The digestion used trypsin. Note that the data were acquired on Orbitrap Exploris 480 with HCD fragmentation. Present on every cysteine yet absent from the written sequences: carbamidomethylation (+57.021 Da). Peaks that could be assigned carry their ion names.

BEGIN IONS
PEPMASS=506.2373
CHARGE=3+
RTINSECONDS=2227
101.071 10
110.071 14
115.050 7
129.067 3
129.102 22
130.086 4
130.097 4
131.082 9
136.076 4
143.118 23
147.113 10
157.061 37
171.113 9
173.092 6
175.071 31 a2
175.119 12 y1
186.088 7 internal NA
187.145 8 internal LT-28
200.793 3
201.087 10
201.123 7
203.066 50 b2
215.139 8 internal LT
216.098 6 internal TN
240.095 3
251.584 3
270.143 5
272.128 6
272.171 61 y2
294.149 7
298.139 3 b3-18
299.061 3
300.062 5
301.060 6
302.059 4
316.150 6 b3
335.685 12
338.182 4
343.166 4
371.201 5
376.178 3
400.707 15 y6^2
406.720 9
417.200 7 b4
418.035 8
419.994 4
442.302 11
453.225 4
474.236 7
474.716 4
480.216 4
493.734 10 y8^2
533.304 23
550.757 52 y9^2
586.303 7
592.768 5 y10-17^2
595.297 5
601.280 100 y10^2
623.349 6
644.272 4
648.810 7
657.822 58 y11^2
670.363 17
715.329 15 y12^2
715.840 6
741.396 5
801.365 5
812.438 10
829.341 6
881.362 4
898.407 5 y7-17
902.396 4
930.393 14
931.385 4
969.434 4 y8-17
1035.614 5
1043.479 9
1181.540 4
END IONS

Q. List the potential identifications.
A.
#1 SDLTNADNEREPR (high, 99%)

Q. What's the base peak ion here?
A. At m/z 601.280: y10^2, corresponding to the last 10 residues (TNADNEREPR), charge 2+.